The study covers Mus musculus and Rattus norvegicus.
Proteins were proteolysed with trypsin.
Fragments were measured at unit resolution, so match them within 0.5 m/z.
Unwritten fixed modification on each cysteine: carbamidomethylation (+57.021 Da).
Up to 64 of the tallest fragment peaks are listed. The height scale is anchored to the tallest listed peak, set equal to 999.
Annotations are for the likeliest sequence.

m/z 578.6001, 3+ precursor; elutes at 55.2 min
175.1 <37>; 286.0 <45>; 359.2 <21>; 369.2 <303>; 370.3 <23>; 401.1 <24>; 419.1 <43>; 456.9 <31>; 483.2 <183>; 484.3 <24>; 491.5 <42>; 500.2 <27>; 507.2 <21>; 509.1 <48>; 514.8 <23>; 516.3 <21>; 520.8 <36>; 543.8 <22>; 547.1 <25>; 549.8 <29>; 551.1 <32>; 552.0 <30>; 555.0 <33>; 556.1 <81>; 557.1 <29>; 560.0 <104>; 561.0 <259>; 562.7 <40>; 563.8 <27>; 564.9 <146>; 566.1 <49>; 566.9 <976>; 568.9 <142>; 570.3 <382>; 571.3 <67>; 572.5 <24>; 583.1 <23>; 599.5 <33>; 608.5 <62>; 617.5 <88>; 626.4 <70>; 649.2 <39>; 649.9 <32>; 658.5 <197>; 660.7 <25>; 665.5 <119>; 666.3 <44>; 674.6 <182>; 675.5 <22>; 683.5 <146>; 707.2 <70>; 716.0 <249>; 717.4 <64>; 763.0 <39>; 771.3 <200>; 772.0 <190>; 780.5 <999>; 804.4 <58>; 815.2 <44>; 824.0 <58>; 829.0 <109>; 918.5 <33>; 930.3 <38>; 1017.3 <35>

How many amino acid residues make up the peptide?
15 residues in total.

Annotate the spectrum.
369.2 = y3 +PPR, 483.2 = y4 +N, 570.3 = y5 +S, 717.4 = y6 +F, 359.2 = y6 2+, 804.4 = y7 +S, 918.5 = y8 +N, 516.3 = y9 2+ +L, 658.5 = y11 2+ +FH, 716.0 = y12 2+ +D, 824.0 = y14 2+ +SE, 419.1 = b4, 626.4 = b11 2+, 683.5 = b12 2+ +N, 401.1 = b4-H2O, 617.5 = b11-H2O 2+, 674.6 = b12-H2O 2+, 771.3 = b14-H2O 2+ or y13-H2O 2+, 780.5 = y13 2+ or b14 2+, 370.3 = y3 iso1, 484.3 = y4 iso1, 571.3 = y5 iso1

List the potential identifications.
SSEDFHLNSFSNPPR
Probability correct: 99%

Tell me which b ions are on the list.
b4, b11 and b12.

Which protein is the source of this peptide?
Transient receptor potential Ca2+ channel 6A (Trpc6, Q99N78, Rattus norvegicus), residues 838 to 852 (other genes whose proteins hold it: 1).

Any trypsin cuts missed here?
No missed sites.

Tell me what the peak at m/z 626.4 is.
The ion observed at m/z 626.4 is b11 2+. It represents the first 11 residues (SSEDFHLNSFS), charge 2+.